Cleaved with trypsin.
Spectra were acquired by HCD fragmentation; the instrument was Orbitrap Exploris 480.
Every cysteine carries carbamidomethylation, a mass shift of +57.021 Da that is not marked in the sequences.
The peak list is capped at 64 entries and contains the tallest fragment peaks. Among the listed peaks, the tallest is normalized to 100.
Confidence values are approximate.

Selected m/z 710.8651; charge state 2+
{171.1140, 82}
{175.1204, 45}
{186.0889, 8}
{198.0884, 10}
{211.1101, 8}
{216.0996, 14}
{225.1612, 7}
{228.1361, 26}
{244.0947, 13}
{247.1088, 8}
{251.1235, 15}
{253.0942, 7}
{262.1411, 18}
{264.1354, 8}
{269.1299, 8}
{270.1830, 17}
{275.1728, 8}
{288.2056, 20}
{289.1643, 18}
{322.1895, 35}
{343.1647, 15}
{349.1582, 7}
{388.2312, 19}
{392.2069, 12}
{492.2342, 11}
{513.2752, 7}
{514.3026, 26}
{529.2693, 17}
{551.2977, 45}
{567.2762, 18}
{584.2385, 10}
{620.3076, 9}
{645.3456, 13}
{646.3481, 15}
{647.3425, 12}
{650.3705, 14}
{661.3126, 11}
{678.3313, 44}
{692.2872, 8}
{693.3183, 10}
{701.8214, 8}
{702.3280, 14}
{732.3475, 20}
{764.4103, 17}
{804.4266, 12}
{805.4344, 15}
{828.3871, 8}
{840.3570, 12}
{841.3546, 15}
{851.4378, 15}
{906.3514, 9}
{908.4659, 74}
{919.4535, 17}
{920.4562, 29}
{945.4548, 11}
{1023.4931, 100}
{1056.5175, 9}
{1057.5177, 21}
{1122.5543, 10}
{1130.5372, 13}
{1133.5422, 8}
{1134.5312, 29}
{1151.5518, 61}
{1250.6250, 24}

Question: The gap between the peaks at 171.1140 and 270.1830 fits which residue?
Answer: Spacing 99.0690 -> valine (V), residue mass 99.0684.

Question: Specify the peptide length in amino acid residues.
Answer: A total of 13 residues.

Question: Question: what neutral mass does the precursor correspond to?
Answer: Mass (neutral) 1419.716 Da, computed as (m/z − 1.00728) × 2.

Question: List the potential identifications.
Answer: AVVQDGSNVYVNR, probability 99%

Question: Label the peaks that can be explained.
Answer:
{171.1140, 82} b2
{175.1204, 45} y1
{186.0889, 8} ?
{198.0884, 10} ?
{211.1101, 8} ?
{216.0996, 14} int(QD-CO)
{225.1612, 7} ?
{228.1361, 26} int(VQ)
{244.0947, 13} int(QD)
{247.1088, 8} ?
{251.1235, 15} ?
{253.0942, 7} ?
{262.1411, 18} ?
{264.1354, 8} ?
{269.1299, 8} ?
{270.1830, 17} b3
{275.1728, 8} ?
{288.2056, 20} ?
{289.1643, 18} y2
{322.1895, 35} ?
{343.1647, 15} int(VQD)
{349.1582, 7} ?
{388.2312, 19} y3
{392.2069, 12} ?
{492.2342, 11} ?
{513.2752, 7} b5
{514.3026, 26} ?
{529.2693, 17} ?
{551.2977, 45} y4
{567.2762, 18} y10-H2O²⁺
{584.2385, 10} ?
{620.3076, 9} ?
{645.3456, 13} ?
{646.3481, 15} ?
{647.3425, 12} ?
{650.3705, 14} y5
{661.3126, 11} ?
{678.3313, 44} ?
{692.2872, 8} ?
{693.3183, 10} ?
{701.8214, 8} ?
{702.3280, 14} ?
{732.3475, 20} ?
{764.4103, 17} y6
{804.4266, 12} ?
{805.4344, 15} ?
{828.3871, 8} ?
{840.3570, 12} ?
{841.3546, 15} ?
{851.4378, 15} y7
{906.3514, 9} ?
{908.4659, 74} y8
{919.4535, 17} ?
{920.4562, 29} ?
{945.4548, 11} ?
{1023.4931, 100} y9
{1056.5175, 9} ?
{1057.5177, 21} ?
{1122.5543, 10} ?
{1130.5372, 13} ?
{1133.5422, 8} y10-H2O
{1134.5312, 29} y10-NH3
{1151.5518, 61} y10
{1250.6250, 24} y11

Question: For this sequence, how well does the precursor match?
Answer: Referenced to the computed m/z of 710.8626, the error is +3.5 ppm.

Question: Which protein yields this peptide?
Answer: CN hydrolase domain-containing protein (A0A8R2AS38), residues 363 to 375.

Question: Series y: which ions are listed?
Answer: y1, y2, y3, y4, y5, y6, y7, y8, y9, y10 and y11.

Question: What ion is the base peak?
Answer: m/z: 1023.4931 | Ion: y9 | Description: the last 9 residues (DGSNVYVNR), charge 1+